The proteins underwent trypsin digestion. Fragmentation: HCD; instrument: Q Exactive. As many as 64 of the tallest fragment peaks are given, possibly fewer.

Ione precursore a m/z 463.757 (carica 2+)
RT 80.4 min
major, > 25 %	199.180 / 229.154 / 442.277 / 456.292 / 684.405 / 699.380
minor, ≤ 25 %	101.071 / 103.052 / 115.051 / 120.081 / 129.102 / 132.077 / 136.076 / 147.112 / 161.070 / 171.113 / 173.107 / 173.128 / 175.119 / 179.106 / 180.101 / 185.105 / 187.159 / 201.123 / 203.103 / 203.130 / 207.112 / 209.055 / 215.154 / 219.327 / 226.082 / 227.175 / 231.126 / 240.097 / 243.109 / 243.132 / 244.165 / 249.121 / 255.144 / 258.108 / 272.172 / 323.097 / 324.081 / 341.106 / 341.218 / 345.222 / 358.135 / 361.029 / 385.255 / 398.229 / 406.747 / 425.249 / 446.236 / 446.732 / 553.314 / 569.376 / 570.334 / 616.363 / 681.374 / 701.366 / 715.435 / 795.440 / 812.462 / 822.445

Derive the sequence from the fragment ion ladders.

With m/z 463.757 and charge 2+, the precursor has a neutral mass of 925.499 Da.

Here is the y series, read from the C-terminus and starting from water plus a proton (19.018):
y1 175.119: +156.101 = R
y2 272.172: +97.053 = P
y3 385.255: +113.083 = L/I
y4 456.292: +71.037 = A
y5 569.376: +113.084 = L/I
y6 684.405: +115.029 = D
y7 812.462: +128.057 = Q
What is left from the last y ion to MH+: 114.04 = N

b ladder, read from the N-terminal end, beginning with a proton (1.007):
b2 243.109: +242.102 = maybe N + Q; order not shown
b3 358.135: +115.026 = D

Assigned peptide NQDLALPR, theoretical mass 925.498 Da. Note that the steps do not separate L from I.

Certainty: near certain
Peak annotations: [(101.071, "imm(Q)"), (175.119, "y1"), (226.082, "b2-NH3"), (243.109, "b2"), (255.144, "y2-NH3"), (272.172, "y2"), (341.106, "b3-NH3"), (358.135, "b3"), (385.255, "y3"), (456.292, "y4"), (569.376, "y5"), (684.405, "y6"), (795.440, "y7-NH3"), (812.462, "y7")]
Likely interfering peptide: LLEQPGIR/2 at m/z 463.28, with b2 227.175, y3 345.222, y4 442.277, y5 570.334, y6 699.380